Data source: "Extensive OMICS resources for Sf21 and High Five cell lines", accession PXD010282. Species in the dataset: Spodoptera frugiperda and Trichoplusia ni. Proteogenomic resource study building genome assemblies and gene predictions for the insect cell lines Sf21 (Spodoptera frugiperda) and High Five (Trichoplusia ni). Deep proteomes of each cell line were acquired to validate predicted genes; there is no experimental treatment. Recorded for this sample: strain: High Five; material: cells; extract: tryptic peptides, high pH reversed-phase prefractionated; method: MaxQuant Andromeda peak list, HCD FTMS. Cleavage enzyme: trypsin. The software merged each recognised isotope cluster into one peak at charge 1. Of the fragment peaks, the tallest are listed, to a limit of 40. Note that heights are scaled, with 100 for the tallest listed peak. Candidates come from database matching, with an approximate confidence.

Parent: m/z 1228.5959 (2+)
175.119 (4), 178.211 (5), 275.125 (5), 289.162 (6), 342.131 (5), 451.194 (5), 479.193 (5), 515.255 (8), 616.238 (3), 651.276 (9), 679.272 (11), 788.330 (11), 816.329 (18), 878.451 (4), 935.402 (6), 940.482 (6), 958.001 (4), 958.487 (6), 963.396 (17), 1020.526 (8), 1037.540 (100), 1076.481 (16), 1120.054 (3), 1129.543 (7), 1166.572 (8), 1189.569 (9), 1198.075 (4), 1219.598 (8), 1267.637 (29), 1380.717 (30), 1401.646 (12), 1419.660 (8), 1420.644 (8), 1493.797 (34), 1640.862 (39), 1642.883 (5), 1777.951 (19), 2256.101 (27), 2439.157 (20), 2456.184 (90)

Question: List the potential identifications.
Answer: AEPEDHHFLLTEPPLNTPENR
ID confidence: high, 99%
Runners-up: none

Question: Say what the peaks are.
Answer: 175.119 [y1 +R] | 289.162 [y2 +N] | 515.255 [y4 +PE] | 940.482 [y8] | 1037.540 [y9 +P] | 1166.572 [y10 +E] | 1267.637 [y11 +T] | 1380.717 [y12 +L] | 1493.797 [y13 +L] | 1640.862 [y14 +F] | 1777.951 [y15 +H] | 958.001 [y16++ +H] | 2256.101 [y19 +PED] | 679.272 [b6] | 816.329 [b7 +H] | 963.396 [b8 +F] | 1076.481 [b9 +L] | 1189.569 [b10 +L] | 1419.660 [b12 +TE] | 1020.526 [y9-NH3] | 1120.054 [y19-NH3++] | 1401.646 [b12-H2O] | 651.276 [a6] | 788.330 [a7] | 935.402 [a8] | 1219.598 [prec-H2O++] | 2456.184 [prec] | 275.125 [int(HH)] | 342.131 [int(PED)] | 479.193 [int(PEDH)]

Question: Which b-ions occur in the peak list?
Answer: b6, b7, b8, b9, b10 and b12.